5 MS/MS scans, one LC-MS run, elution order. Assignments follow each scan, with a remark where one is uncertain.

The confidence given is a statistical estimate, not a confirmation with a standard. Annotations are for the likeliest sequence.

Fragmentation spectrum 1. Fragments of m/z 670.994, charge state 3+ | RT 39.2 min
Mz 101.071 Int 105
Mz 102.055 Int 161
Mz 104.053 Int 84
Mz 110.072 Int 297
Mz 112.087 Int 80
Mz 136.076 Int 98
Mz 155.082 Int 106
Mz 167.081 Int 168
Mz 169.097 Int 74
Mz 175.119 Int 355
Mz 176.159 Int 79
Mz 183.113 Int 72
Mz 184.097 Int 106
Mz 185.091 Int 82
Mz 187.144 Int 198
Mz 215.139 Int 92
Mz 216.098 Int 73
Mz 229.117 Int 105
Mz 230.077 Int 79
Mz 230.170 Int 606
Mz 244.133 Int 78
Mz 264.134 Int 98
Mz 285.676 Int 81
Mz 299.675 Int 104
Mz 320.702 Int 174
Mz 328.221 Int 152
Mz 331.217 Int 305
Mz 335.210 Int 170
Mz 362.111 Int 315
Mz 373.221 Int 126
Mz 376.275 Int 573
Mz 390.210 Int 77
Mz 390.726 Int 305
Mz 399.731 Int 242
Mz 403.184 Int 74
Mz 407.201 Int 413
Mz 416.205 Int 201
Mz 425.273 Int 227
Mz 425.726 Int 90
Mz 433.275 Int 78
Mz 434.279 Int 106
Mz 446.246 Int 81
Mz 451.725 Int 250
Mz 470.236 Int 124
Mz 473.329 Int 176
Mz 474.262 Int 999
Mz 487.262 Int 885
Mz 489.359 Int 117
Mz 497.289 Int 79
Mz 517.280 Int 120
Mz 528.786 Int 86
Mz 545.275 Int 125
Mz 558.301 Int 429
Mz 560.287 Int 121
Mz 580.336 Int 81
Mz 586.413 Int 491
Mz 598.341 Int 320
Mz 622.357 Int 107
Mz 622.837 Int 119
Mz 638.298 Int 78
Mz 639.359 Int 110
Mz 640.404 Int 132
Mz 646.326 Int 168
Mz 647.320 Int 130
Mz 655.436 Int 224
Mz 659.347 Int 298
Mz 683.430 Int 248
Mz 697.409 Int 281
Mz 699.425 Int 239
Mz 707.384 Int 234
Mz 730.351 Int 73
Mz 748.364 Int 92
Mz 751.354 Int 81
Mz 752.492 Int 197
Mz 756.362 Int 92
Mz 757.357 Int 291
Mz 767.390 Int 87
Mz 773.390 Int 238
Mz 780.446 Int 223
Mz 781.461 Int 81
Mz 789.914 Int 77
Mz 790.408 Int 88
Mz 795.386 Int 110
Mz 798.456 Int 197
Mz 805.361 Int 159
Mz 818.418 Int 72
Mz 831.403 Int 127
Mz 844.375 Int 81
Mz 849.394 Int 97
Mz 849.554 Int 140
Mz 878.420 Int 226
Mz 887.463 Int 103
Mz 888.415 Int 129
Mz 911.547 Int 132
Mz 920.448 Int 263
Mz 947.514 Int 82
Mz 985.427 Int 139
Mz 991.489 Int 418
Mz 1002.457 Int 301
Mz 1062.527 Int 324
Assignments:
mz,ion
175.119,y1 +R
390.210,y3 +TN
487.262,y4 +P
244.133,y4 2+
558.301,y5 +A
659.347,y6 +T
773.390,y7 +N
888.415,y8 +N[Deamidated]
1002.457,y9 +N
331.217,b1 +[TMT6plex]-T
795.386,b5
470.236,y4-NH3
756.362,y7-NH3
985.427,y9-NH3
497.289,b3-H3PO4
598.341,b4-H3PO4
697.409,b5-H3PO4
798.456,b6-H3PO4
878.420,b6-H2O
911.547,b7-H3PO4
767.390,a5
112.087,imm(R-NH3)
230.170,whole tag
Possible sequences:
#1 [TMT6plex]-TPS[Phospho]TVTLNN[Deamidated]NTAPTNR 85%

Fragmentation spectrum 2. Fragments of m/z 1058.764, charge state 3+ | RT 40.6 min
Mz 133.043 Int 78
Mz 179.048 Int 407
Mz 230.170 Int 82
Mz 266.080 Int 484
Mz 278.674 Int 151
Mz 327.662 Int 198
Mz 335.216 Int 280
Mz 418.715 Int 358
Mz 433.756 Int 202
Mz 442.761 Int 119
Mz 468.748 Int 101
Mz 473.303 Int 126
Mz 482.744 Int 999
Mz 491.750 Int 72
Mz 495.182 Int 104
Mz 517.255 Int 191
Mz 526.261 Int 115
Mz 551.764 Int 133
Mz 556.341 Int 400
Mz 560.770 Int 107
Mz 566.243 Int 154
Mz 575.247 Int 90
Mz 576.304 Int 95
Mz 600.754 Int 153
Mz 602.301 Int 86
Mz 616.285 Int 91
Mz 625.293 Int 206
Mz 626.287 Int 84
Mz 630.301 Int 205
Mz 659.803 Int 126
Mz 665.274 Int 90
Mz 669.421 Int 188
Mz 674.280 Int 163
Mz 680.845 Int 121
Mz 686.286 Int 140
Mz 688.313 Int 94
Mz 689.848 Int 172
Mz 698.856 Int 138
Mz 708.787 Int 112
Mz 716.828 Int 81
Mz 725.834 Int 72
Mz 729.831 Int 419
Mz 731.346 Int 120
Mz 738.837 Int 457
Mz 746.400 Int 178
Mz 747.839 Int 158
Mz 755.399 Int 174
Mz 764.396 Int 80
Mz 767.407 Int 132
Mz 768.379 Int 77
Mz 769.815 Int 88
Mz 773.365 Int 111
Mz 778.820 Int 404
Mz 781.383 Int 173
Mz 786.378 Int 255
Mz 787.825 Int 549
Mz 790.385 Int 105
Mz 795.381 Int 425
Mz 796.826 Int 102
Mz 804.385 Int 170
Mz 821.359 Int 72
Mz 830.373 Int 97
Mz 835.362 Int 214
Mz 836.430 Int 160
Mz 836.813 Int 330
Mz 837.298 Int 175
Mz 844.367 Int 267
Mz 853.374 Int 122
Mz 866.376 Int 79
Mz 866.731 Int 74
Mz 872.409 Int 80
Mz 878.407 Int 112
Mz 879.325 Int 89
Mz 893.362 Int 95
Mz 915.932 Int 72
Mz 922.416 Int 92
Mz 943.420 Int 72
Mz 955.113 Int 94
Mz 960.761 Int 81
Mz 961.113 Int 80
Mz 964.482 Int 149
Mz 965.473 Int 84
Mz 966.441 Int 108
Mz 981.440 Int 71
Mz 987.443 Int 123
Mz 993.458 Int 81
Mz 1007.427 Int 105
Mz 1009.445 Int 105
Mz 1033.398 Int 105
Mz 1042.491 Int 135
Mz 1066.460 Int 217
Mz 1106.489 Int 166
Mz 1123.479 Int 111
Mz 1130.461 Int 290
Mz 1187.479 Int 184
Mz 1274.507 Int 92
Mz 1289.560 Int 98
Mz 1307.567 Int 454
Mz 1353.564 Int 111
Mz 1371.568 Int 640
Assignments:
mz,ion
179.048,y1 +C[Carbamidomethyl]
266.080,y2 +S
879.325,y7
1033.398,y9 +PG
1130.461,y10 +P
1187.479,y11 +G
1274.507,y12 +S
1371.568,y13 +P
686.286,y13 2+
473.303,b2 +[TMT6plex]-SR
327.662,b3 2+ +T[Phospho]
767.407,b4 +L
575.247,b7 2+ +S[Phospho]QS
1066.460,y10-CH4SO
1123.479,y11-CH4SO
1307.567,y13-CH4SO
1353.564,y13-H2O
556.341,b3-H3PO4
278.674,b3-H3PO4 2+
669.421,b4-H3PO4
335.216,b4-H3PO4 2+
836.430,b5-H3PO4
418.715,b5-H3PO4 2+
964.482,b6-H3PO4
482.744,b6-H3PO4 2+
526.261,b7-H3PO4 2+
566.243,b7-H2O 2+
674.280,b9-H3PO4 2+
796.826,b12-H3PO4 2+
836.813,b12-H2O 2+
837.298,b12-NH3 2+
853.374,b13-H3PO4 2+
893.362,b13-H2O 2+
133.043,imm(C(cam))
230.170,whole tag
Possible sequences:
#1 [TMT6plex]-SRT[Phospho]LS[Phospho]QSS[Phospho]ESGTLPSGPPGHTM[Oxidation]EVSC[Carbamidomethyl] 40%
#2 [TMT6plex]-S[Phospho]RTLS[Phospho]QSS[Phospho]ESGTLPSGPPGHTM[Oxidation]EVSC[Carbamidomethyl] 20%
#3 [TMT6plex]-SRT[Phospho]LS[Phospho]QSS[Phospho]ESGTLPSGPP[Oxidation]GHTMEVSC[Carbamidomethyl] 15%
#4 [TMT6plex]-SRT[Phospho]LS[Phospho]QS[Phospho]SESGTLPSGPPGHTM[Oxidation]EVSC[Carbamidomethyl] 10%

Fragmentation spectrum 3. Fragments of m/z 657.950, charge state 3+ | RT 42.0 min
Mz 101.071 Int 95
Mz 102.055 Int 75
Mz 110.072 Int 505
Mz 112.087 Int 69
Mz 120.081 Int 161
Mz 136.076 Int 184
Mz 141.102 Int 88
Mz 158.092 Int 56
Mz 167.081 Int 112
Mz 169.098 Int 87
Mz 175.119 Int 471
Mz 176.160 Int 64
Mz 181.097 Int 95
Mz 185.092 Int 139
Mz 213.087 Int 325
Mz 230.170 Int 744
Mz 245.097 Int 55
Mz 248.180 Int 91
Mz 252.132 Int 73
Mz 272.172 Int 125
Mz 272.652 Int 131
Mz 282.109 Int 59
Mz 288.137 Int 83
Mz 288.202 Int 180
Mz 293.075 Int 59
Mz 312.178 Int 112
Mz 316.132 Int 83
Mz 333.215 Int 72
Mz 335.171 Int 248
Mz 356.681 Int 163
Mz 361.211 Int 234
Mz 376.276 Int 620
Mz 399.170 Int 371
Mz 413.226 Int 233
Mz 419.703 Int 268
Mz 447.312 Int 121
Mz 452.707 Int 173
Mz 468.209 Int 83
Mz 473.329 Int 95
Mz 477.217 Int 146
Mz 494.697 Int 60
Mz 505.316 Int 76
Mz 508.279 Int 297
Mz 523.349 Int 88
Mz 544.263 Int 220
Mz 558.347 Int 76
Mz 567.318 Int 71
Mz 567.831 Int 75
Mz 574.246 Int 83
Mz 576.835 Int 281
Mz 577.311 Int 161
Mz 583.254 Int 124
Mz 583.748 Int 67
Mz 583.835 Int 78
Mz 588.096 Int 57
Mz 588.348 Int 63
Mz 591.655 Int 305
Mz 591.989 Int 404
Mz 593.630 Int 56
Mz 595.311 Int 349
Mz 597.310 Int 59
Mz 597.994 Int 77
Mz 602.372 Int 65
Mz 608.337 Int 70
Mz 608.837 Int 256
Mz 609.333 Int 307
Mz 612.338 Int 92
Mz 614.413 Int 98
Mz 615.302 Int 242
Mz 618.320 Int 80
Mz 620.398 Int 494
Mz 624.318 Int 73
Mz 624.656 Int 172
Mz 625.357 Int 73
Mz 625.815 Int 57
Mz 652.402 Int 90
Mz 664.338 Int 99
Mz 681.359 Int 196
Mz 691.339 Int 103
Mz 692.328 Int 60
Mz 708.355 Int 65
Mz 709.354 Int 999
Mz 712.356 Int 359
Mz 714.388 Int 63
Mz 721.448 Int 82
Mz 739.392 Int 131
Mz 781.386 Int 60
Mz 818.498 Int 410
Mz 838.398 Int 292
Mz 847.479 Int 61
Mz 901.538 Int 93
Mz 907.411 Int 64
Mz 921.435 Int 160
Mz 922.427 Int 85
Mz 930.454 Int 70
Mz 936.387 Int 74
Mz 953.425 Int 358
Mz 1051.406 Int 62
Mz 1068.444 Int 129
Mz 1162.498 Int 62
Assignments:
mz,ion
175.119,y1 +R
312.178,y2 +H
413.226,y3 +T
544.263,y4 +M
615.302,y5 +A
712.356,y6 +P
356.681,y6 2+
1051.406,y9 +N[Deamidated]GS[Phospho]
361.211,b1 +[TMT6plex]-M
508.279,b2 +F
595.311,b3 +S
709.354,b4 +N
921.435,b6 +PD
158.092,y1-NH3
838.398,y8-H3PO4
419.703,y8-H3PO4 2+
953.425,y9-H3PO4
477.217,y9-H3PO4 2+
1068.444,y10-H3PO4
583.254,y11-H3PO4 2+
691.339,b4-H2O
692.328,b4-NH3
1162.498,b9-H3PO4
333.215,a1
567.318,a3
681.359,a4
110.072,imm(H)
112.087,imm(R-NH3)
120.081,imm(F)
230.170,whole tag
Possible sequences:
#1 [TMT6plex]-MFSNPDN[Deamidated]GS[Phospho]PAMTHR 90%

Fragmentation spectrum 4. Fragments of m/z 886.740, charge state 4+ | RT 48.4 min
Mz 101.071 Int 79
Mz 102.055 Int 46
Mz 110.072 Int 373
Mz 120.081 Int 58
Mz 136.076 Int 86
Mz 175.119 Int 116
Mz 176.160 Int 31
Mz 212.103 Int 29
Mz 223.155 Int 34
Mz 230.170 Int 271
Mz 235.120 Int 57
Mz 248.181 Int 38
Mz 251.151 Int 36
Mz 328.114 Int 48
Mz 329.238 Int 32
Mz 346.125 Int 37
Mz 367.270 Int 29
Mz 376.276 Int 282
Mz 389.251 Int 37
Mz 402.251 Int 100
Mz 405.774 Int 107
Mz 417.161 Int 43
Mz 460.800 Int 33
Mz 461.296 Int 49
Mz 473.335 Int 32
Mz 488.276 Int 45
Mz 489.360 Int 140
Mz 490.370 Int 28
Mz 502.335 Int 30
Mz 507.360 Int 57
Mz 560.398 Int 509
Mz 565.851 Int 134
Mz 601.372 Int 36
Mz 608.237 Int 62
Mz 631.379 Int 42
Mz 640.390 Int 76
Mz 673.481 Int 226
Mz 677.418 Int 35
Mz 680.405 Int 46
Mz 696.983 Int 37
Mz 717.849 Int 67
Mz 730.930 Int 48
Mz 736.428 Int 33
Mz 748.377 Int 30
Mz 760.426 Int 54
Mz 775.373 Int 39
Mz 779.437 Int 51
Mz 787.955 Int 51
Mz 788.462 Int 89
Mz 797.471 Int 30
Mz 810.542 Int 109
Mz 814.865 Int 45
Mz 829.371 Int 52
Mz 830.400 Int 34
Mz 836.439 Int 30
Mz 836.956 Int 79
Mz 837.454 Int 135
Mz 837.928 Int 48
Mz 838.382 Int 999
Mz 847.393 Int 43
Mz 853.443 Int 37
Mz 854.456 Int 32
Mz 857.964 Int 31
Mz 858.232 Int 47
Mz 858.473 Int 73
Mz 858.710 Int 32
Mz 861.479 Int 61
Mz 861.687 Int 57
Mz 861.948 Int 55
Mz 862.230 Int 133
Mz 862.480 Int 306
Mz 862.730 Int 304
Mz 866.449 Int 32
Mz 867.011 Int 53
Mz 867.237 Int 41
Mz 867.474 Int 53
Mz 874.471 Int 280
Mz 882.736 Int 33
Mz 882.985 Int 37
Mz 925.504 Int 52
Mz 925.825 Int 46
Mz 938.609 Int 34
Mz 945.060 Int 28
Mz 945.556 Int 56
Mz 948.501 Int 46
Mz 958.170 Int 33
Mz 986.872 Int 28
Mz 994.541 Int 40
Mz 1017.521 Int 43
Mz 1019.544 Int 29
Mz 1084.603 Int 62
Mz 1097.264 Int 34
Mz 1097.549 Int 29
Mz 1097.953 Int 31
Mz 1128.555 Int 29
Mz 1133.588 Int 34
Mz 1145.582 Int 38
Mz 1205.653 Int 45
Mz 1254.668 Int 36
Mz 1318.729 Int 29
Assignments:
mz,ion
376.276,y1 +K[TMT6plex]
489.360,y2 +L
560.398,y3 +A
673.481,y4 +I
810.542,y5 +H
405.774,y5 2+
938.609,y6 +Q
389.251,y9 3+ +AGV
640.390,y11 2+ +GG
779.437,y13 2+ +YN[Deamidated]
836.956,y14 2+ +D
836.439,b16 3+
461.296,y6-NH3 2+
507.360,b3-H3PO4 2+
945.060,b10-H3PO4 2+
1318.729,b18-H3PO4 2+
101.071,imm(Q)
102.055,imm(E)
110.072,imm(H)
136.076,imm(Y)
230.170,whole tag
837.454,y14 2+ 13C
945.556,b10-H3PO4 2+ 13C
Possible sequences:
#1 [TMT6plex]-K[TMT6plex]K[TMT6plex]S[Phospho]QIQEYVDYN[Deamidated]GGAGVQHIALK[TMT6plex] 70%
#2 [TMT6plex]-K[TMT6plex]K[TMT6plex]S[Phospho]Q[Deamidated]IQEYVDYNGGAGVQHIALK[TMT6plex] 10%
#3 [TMT6plex]-K[TMT6plex]K[TMT6plex]S[Phospho]QIQ[Deamidated]EYVDYNGGAGVQHIALK[TMT6plex] 5%

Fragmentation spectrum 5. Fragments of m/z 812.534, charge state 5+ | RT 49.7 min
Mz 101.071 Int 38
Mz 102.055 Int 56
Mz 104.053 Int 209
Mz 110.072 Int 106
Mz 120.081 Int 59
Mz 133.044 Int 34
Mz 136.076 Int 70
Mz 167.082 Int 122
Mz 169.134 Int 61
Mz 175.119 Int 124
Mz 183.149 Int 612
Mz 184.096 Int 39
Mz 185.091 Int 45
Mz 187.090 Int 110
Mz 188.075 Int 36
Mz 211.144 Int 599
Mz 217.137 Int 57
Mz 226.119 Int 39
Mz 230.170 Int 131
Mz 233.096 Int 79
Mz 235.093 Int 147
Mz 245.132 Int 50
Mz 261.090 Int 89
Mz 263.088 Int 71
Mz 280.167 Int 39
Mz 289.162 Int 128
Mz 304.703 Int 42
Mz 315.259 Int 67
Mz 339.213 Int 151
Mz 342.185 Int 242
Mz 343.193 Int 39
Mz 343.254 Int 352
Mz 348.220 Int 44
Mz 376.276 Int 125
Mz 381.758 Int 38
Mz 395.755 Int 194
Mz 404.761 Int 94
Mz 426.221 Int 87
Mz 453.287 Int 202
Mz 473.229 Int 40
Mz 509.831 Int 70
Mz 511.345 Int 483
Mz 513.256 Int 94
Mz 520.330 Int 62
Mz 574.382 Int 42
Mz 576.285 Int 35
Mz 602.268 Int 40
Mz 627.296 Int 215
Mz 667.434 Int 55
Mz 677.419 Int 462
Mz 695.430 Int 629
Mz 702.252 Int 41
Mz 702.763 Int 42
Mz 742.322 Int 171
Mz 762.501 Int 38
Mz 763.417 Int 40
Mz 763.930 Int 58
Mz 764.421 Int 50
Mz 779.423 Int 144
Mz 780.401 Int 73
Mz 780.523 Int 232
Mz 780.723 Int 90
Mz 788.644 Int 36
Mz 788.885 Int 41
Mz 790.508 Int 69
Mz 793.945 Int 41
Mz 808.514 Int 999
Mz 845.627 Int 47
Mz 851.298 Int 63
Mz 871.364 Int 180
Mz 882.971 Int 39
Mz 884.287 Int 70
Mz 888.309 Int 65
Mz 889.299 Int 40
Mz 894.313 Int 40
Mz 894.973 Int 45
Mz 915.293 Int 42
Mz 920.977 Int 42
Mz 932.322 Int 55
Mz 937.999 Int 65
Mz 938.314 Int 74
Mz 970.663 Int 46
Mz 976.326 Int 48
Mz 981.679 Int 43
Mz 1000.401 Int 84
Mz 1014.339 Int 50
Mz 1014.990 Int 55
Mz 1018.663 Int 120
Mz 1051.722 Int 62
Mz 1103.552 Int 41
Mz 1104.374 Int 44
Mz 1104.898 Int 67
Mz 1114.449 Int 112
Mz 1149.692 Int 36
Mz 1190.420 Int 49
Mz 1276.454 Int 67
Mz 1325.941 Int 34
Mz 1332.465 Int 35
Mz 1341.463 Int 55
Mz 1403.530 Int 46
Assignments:
mz,ion
175.119,y1 +R
289.162,y2 +N
426.221,y3 +H
513.256,y4 +S
627.296,y5 +N
742.322,y6 +D
871.364,y7 +E
1000.401,y8 +E
1114.449,y9 +N
1403.530,y11 +C[Carbamidomethyl]E
343.254,b1 +[TMT6plex]-L
511.345,b3 +PA
695.430,b5 +PS
808.514,b6 +L
1149.692,b9 +PLM
1190.420,y20-H3PO4 2+
677.419,b5-H2O
790.508,b6-H2O
315.259,a1
667.434,a5
780.523,a6
167.082,internal-PS-H2O
183.149,internal-LP-CO
185.091,internal-PS
211.144,internal-LP
217.137,internal-LM-CO
233.096,internal-ME-CO
235.093,internal-MM-CO
245.132,internal-LM
261.090,internal-ME
263.088,internal-MM
342.185,internal-PLM
602.268,internal-PLMME
102.055,imm(E)
104.053,imm(M)
110.072,imm(H)
133.044,imm(C(cam))
230.170,whole tag
Possible sequences:
#1 [TMT6plex]-LPAPSLPLMMEGNGN[Deamidated]GHEHC[Carbamidomethyl]S[Phospho]DC[Carbamidomethyl]ENEEDNSHNR picked at isotope +1 70%
#2 [TMT6plex]-LPAPSLPLMMEGN[Deamidated]GNGHEHC[Carbamidomethyl]S[Phospho]DC[Carbamidomethyl]ENEEDNSHNR picked at isotope +1 15%
#3 [TMT6plex]-LPAPSLPLMMEGNGNGHEHC[Carbamidomethyl]S[Phospho]DC[Carbamidomethyl]ENEEDNSHNR picked at isotope +2 5%

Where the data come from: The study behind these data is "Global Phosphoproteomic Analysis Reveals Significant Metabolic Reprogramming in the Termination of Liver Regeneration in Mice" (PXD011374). The material is from Mus musculus. Recorded for this sample: material: liver; extract: phosphopeptides (IMAC enrichment). Enzyme used for proteolysis: trypsin. Instrument used: Q Exactive Plus. Fragmentation used: HCD.